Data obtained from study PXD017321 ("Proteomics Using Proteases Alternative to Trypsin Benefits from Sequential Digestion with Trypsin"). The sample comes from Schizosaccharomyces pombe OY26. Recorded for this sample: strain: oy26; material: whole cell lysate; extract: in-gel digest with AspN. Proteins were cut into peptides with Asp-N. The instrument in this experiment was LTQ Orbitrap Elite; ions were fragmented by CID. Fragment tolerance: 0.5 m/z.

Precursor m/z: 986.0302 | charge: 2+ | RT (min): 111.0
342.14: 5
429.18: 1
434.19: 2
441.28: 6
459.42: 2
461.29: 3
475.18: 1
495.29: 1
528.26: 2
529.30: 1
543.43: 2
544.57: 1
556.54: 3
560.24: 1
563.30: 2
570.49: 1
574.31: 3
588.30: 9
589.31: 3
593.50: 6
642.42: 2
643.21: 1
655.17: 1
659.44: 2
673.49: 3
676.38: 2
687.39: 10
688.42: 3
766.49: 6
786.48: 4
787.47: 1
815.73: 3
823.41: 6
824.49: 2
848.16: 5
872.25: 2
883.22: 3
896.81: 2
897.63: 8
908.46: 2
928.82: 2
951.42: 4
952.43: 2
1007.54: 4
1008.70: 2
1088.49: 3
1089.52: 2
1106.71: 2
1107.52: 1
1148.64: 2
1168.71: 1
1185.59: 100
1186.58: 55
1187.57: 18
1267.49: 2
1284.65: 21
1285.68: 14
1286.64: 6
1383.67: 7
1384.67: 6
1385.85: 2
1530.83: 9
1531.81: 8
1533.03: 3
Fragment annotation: 434.19 y3, 563.30 y4, 676.38 y5, 823.41 y6, 951.42 y7, 1088.49 y8, 1185.59 y9, 593.50 y9^2, 1284.65 y10, 1383.67 y11, 1530.83 y12, 342.14 b3, 441.28 b4, 588.30 b5, 687.39 b6, 786.48 b7, 1148.64 b10, 589.31 b5+i, 688.42 b6+i, 787.47 b7+i, 824.49 y6+i, 952.43 y7+i, 1089.52 y8+i, 1186.58 y9+i, 1285.68 y10+i, 1384.67 y11+i, 1531.81 y12+i
Hits:
* DILVFVVPHQFIERVC(+57.02)	high, 99%
Modified residues: carbamidomethylation on C16
Mass error: +0.5 ppm
Explained intensity: 73%
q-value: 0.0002
From protein: Glycerol-3-phosphate dehydrogenase [NAD(+)] 1 (gpd1, P21696)
Location: 111-126
Order taken from the database: D1-L3, R14-C16